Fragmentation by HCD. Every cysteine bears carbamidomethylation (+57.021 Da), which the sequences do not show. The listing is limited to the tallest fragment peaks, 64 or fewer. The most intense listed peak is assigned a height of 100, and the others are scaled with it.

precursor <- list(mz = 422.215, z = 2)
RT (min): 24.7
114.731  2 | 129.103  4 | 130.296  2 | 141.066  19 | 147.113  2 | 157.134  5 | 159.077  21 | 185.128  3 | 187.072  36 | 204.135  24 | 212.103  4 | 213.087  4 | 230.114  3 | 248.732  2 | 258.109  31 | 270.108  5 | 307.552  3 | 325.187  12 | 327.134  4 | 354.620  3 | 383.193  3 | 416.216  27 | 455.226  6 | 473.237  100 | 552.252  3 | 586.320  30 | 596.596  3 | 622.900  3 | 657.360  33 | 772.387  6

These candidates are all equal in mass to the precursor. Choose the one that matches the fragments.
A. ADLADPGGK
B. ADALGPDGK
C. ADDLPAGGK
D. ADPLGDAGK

B; ADALGPDGK.

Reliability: 0.99
Labelled peaks: y1-H2O at 129.103 | y1 at 147.113 | internal AL-CO at 157.134 | a2 at 159.077 | internal AL at 185.128 | b2 at 187.072 | y2 at 204.135 | internal PD at 213.087 | a3 at 230.114 | b3 at 258.109 | internal GPD at 270.108 | internal LGPD at 383.193 | y4 at 416.216 | y5-H2O at 455.226 | y5 at 473.237 | y6 at 586.320 | y7 at 657.360 | y8 at 772.387